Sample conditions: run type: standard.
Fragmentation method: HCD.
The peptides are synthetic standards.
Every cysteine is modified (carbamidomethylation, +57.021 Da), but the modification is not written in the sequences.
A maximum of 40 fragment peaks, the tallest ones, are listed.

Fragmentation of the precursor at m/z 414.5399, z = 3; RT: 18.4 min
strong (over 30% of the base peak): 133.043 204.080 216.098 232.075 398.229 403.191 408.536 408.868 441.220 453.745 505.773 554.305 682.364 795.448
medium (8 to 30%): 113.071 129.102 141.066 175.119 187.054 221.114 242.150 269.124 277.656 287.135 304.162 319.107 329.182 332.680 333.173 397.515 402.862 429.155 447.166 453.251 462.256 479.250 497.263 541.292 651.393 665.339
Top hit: CASQLQIHER (prob. 99%)
Formula: C50H84N18O17S
Backbone bonds with an ion: 9 of 9
Measured neutral mass: 1240.598 Da
Marked peaks: 204.080: a2, 441.220: y3, 554.305: y4, 505.773: y8 2+, 682.364: y5, 216.098: int(SQ), 795.448: y6, 453.745: y7-NH3 2+, 408.868: parent-NH3 3+, 398.229: y6 2+, 133.043: a1, 408.536: parent-H2O 3+, 232.075: b2, 541.292: y9 2+, 304.162: y2, 453.251: y7-H2O 2+, 175.119: y1, 447.166: b4, 221.114: y3 2+, 333.173: y5-NH3 2+, 287.135: y2-NH3, 429.155: b4-H2O, 665.339: y5-NH3, 329.182: int(SQL), 319.107: b3, 242.150: int(QL), 497.263: y8-NH3 2+, 462.256: y7 2+, 332.680: y5-H2O 2+, 277.656: y4 2+